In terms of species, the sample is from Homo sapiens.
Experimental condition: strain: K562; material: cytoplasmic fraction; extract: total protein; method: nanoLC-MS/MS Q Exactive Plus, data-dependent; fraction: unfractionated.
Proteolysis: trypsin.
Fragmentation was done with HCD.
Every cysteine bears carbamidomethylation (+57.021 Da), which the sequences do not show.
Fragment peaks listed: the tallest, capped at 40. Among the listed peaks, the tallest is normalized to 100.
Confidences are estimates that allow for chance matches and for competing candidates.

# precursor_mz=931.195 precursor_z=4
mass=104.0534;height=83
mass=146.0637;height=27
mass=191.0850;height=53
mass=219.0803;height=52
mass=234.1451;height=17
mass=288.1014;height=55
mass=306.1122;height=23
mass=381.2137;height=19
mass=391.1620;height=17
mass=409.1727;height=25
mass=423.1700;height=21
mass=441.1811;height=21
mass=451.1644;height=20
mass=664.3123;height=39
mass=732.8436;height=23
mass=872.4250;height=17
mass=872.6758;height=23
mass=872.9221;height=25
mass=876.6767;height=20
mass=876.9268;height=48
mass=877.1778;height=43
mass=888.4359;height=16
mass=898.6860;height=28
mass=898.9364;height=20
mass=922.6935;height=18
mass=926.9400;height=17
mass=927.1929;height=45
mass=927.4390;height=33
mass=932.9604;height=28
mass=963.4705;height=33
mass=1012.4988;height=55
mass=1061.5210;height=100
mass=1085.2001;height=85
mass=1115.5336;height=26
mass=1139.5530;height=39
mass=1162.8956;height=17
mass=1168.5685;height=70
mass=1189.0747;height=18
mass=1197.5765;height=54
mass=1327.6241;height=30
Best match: MSSYAFFVQTCREEHKKKHPDASVNFSEFSK (prob. 90%)
Modifications: only the fixed ones
Elemental formula: C165H245N45O50S2
Monoisotopic mass: 3720.7453 Da
Intensity explained: 80%
Backbone bonds with an ion: 12 of 30
Order not fixed by the main ion series: V8-K18, P20-D21, A22-E28, S30-K31
Labelled peaks: 104.0534: imm M, 191.0850: a2, 219.0803: b2, 234.1451: y2, 288.1014: b3-H2O, 306.1122: b3, 381.2137: y3, 409.1727: SSYA internal, 451.1644: b4-H2O, 664.3123: y12^2, 732.8436: y13^2, 876.6767: y29^4, 876.9268: y29^4 13C, 877.1778: y29^4 13C2, 926.9400: parent-NH3^4, 927.1929: parent-NH3^4 13C, 927.4390: parent-NH3^4 13C2, 963.4705: y24^3, 1012.4988: y25^3, 1061.5210: y26^3, 1085.2001: y27^3, 1115.5336: y10, 1139.5530: y28^3, 1168.5685: y29^3, 1189.0747: b19-H2O^2, 1197.5765: y30^3, 1327.6241: y12